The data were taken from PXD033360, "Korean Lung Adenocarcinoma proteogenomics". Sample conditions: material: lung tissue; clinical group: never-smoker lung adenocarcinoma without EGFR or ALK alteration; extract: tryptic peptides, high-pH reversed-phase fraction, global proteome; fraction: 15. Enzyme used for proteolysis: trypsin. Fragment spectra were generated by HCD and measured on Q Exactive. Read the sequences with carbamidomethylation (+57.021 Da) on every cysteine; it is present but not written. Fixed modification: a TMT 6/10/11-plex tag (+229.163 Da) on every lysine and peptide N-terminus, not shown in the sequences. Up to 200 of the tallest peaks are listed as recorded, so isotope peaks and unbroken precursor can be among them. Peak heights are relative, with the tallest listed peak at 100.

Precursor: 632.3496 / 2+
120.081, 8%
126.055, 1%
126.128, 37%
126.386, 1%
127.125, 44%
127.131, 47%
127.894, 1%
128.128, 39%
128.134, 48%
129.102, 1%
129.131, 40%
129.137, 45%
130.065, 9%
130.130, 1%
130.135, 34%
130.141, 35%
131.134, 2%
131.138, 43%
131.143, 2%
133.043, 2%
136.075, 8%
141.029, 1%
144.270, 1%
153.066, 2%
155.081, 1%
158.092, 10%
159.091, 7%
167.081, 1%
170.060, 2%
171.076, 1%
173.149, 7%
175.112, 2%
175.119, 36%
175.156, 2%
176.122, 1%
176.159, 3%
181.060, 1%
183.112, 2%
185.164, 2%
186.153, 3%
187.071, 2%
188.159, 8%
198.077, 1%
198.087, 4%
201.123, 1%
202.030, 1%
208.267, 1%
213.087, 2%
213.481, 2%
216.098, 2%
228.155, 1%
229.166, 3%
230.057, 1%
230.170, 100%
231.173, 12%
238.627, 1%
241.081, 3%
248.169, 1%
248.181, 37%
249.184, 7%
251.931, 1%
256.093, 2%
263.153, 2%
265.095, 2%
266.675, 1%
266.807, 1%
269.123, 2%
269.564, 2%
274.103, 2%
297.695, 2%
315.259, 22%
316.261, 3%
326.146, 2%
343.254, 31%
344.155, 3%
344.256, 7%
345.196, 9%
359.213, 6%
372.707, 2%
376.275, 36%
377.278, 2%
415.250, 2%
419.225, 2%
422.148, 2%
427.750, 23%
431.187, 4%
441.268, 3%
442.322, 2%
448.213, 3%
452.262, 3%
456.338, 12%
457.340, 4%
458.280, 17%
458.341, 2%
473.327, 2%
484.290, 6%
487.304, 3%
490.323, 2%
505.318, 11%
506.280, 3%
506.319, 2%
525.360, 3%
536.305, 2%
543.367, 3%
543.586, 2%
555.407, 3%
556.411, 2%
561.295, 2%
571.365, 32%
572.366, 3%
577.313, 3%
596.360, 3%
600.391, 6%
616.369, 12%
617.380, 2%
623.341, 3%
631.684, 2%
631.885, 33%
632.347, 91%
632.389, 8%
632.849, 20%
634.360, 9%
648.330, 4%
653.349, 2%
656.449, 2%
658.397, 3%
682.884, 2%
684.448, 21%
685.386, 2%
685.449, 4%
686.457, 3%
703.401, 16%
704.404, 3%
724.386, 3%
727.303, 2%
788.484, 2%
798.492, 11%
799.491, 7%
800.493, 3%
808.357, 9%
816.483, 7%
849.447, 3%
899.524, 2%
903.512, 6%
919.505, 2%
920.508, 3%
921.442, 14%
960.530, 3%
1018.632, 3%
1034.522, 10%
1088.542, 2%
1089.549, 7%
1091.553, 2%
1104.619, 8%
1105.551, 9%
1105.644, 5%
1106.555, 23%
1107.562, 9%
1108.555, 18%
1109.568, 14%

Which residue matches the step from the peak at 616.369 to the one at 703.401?
The peaks are 87.032 apart, matching serine (S) with residue mass 87.032.

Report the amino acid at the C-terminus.
Arginine (R).

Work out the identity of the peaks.
175.119 is y1 +R; 448.213 is y4 +SGE; 561.295 is y5 +L; 648.330 is y6 +S; 808.357 is y7 +C; 921.442 is y8 +L; 343.254 is b1 +L; 456.338 is b2 +L; 616.369 is b3 +C; 703.401 is b4 +S; 816.483 is b5 +L; 903.512 is b6 +S; 960.530 is b7 +G; 158.092 is y1-NH3; 344.155 is y3-NH3; 431.187 is y4-NH3; 216.098 is y4-NH3 2+; 685.386 is b4-H2O; 315.259 is a1; 788.484 is a5; 623.341 is prec-H2O 2+; 632.347 is prec 2+; 256.093 is internal SGE-H2O; 274.103 is internal SGE; 133.043 is C(cam) immonium; 230.170 is cleaved tag; 126.128 is reporter ion; 127.125 is reporter ion; 127.131 is reporter ion; 128.128 is reporter ion; 128.134 is reporter ion; 129.131 is reporter ion; 129.137 is reporter ion; 130.130 is reporter ion; 130.135 is reporter ion; 130.141 is reporter ion; 131.134 is reporter ion; 131.138 is reporter ion; 131.143 is reporter ion; 176.122 is y1 13C; 231.173 is cleaved tag 13C; 316.261 is a1 13C; 344.256 is b1 13C; 457.340 is b2 13C; 458.341 is b2 13C2; 632.849 is prec 2+ 13C; 704.404 is b4 13C

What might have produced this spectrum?
LLCSLSGER
Probability: 99%
Runners-up: n/a

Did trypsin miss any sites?
Missed cleavages: none.